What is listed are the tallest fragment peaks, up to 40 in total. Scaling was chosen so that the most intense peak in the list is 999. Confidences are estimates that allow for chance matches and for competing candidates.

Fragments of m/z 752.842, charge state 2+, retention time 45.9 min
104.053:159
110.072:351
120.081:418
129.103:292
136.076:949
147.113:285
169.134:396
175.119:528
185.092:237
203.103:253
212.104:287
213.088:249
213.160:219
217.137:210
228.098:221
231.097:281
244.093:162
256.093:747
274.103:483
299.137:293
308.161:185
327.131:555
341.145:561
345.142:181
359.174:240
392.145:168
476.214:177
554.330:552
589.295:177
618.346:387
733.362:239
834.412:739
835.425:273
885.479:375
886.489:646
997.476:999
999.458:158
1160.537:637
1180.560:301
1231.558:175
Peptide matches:
  DGTAYYTDLC[+57.0215]AVR	confident, 99%
Modifications: carbamidomethylation on C10 | Theoretical neutral mass: 1503.6664 Da | Cleavages seen: 7 of 12 | Stretches of unproven order: D1-T3, L9-V12
Annotation:
136.076	immonium Y
175.119	y1
256.093	b3-H2O
274.103	b3
327.131	b4-H2O
345.142	b4
618.346	y5
733.362	y6
834.412	y7
997.476	y8
1160.537	y9
1231.558	y10

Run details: Digestion protease: trypsin. Precursor fragmentation: HCD.